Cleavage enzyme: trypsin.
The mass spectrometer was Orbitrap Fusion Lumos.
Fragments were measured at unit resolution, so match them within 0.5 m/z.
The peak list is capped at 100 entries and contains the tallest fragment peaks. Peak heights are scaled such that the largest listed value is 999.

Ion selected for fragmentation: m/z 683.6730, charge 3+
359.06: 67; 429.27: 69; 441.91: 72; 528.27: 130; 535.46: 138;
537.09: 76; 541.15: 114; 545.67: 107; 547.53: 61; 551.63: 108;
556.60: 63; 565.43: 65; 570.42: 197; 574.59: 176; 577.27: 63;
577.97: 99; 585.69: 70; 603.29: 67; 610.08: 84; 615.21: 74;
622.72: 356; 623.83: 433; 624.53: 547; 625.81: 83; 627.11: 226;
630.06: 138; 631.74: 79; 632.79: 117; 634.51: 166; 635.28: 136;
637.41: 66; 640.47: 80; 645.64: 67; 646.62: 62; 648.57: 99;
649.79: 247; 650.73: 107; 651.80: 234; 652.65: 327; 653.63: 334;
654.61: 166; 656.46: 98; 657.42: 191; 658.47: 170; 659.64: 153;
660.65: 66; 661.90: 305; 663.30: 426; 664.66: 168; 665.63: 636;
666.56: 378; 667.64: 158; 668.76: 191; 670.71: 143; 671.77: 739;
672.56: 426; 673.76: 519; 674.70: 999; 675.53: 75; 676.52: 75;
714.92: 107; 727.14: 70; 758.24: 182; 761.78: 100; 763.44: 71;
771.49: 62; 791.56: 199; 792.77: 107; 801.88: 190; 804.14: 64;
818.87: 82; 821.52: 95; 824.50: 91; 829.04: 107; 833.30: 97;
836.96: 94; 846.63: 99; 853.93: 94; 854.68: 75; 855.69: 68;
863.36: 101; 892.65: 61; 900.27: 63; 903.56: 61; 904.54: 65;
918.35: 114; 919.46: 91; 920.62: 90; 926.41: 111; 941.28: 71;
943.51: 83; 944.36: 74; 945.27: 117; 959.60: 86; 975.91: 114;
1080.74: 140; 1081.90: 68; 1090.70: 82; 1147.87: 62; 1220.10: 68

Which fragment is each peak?
y5 (535.46), y6 (663.30), y7 (791.56), y10 (1090.70), y12 2+ (632.79), y16 2+ (853.93), y17 2+ (918.35), b5 (528.27), b6 (656.46), b9 (959.60), b11 2+ (565.43), b12 2+ (630.06), b14 2+ (758.24), b16 2+ (836.96), y10 2+ or y15 3+ (545.67)

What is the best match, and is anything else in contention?
1) VDEALKESSGLEQQSAETK | 99%

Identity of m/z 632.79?
The peak at m/z 632.79 is the ion y12 2+, which here means the last 12 residues (SSGLEQQSAETK), charge 2+.

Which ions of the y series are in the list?
y5, y6, y7, y10, y12, y16 and y17.

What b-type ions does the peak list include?
b5, b6, b9, b11, b12, b14 and b16.

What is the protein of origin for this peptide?
Uncharacterized protein (SELMODRAFT_448920, D8TB65), residues 356 to 374.